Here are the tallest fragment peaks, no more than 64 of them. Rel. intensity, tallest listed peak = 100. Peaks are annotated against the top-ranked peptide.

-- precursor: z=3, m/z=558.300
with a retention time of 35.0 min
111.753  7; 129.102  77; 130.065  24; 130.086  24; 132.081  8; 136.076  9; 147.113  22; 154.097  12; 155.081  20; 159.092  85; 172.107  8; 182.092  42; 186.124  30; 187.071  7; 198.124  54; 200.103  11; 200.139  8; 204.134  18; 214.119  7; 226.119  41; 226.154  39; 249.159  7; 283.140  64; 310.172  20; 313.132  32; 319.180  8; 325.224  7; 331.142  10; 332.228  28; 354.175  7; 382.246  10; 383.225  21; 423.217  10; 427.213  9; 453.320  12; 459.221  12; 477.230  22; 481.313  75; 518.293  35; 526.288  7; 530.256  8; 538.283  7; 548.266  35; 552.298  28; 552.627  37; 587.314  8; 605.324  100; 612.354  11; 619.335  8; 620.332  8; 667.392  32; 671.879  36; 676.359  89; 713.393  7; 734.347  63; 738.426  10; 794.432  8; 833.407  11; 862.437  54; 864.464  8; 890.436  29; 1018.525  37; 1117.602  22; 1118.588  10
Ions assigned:
129.10  y1-H2O
130.09  y1-NH3
147.11  y1
159.09  immonium W
186.12  y2-H2O
204.13  y2
319.18  b6-H2O²⁺
383.23  b7-H2O²⁺
459.22  y5-H2O
477.23  y5
530.26  y6-H2O
548.27  y6
552.30  p-H2O³⁺
552.63  p-NH3³⁺
734.35  y7
890.44  y8
1018.53  y9
1117.60  y10
Candidates, best first:
  RPSTNVKRWAGSEGK (prob. 99%)
PTMs: none
Elemental formula: C71H117N25O22
Calculated mass: 1671.8805 Da
Matched intensity: 36%
Bonds covered: 8 of 14
Measured neutral mass: 1671.878 Da
Stretches of unproven order: R1-N5, G11-E13

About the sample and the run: Sample species: Homo sapiens. Peptide fragmentation: HCD.